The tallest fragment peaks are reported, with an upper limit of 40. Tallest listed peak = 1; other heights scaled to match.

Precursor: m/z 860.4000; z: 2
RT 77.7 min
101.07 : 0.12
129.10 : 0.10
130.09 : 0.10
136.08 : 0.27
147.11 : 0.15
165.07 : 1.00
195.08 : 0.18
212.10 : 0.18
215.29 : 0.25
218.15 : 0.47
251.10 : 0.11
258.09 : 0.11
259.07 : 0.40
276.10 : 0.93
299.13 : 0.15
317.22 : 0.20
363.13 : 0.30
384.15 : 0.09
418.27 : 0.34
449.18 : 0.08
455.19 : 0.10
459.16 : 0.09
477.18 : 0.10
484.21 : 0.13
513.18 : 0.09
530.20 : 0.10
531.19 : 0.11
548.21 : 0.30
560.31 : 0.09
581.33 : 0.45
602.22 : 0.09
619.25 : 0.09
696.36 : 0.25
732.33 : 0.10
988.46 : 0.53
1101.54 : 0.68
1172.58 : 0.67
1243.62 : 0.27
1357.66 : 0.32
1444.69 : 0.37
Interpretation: M[Oxidation]QSNAALEYDYTVAK
ID confidence: 0.99
Not ruled out: none close
Modified residues: oxidation on M1
Formula: C74H114N18O27S
Monoisotopic mass: 1718.7822 Da
Bonds covered: 12 of 14
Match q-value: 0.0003
Stretches of unproven order: M1-Q2, E8-Y9
Interpreted peaks: {"Imm-Q": 101.07, "y1-H2O": 129.10, "y1-NH3": 130.09, "Imm-Y": 136.08, "y1": 147.11, "b2-CH4SO": 212.10, "y2": 218.15, "b2-H2O": 258.09, "b2-NH3": 259.07, "b2": 276.10, "b3-CH4SO": 299.13, "y3": 317.22, "b3": 363.13, "y4": 418.27, "a4": 449.18, "b4-H2O": 459.16, "b4": 477.18, "b5-CH4SO": 484.21, "b5-H2O": 530.20, "b5-NH3": 531.19, "b5": 548.21, "y5": 581.33, "b6-NH3": 602.22, "b6": 619.25, "y6": 696.36, "b7": 732.33, "y8": 988.46, "y9": 1101.54, "y10": 1172.58, "y11": 1243.62, "y12": 1357.66, "y13": 1444.69}

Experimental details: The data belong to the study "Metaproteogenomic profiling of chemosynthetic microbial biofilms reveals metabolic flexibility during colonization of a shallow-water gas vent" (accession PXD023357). Experimental condition: organism: microbial mat metagenome (Epsilon- and Gammaproteobacteria); material: filamentous microbial biofilm; setting: shallow-water marine gas vent, about 3 m depth; extract: total protein, Laemmli buffer and urea, in-gel trypsin digest; method: label-free nanoLC-MS/MS, C18, Q Exactive HF, data-dependent acquisition. Protease: trypsin.